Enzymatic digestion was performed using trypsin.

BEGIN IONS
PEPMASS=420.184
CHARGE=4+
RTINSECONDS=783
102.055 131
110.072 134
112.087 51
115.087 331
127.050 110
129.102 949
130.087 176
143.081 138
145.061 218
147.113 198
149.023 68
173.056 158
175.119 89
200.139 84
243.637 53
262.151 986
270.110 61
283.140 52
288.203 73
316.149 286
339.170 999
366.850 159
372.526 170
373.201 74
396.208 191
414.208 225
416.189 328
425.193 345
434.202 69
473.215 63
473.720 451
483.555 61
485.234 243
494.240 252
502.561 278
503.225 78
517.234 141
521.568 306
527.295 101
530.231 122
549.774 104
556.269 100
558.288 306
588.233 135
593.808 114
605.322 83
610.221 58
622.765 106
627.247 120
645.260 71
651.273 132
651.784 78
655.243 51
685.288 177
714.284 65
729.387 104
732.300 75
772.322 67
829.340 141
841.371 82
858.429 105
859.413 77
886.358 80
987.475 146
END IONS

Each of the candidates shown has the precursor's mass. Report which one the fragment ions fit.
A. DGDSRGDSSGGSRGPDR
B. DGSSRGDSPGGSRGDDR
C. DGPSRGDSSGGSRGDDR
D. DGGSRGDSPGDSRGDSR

Choice D (DGGSRGDSPGDSRGDSR). Matching the b and y ions to the spectrum gives 5 for A, 6 for B, 8 for C and 19 for D.

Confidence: high
Identified fragments:
* 175.12 = y1+
* 262.15 = y2+
* 434.20 = y4+
* 339.17 = y6++
* 425.19 = y8++
* 473.72 = y9++
* 316.15 = y9+++
* 517.23 = y10++
* 483.56 = y14+++
* 502.56 = y15+++
* 521.57 = y16+++
* 173.06 = b2+
* 473.22 = b5+
* 530.23 = b6+
* 645.26 = b7+
* 829.34 = b9+
* 886.36 = b10+
* 622.77 = b13++
* 651.27 = b14++
* 416.19 = y4-H2O+
* 627.25 = b7-H2O+
* 714.28 = b8-H2O+
* 145.06 = a2+
* 270.11 = internal PGD
* 112.09 = imm. R-NH3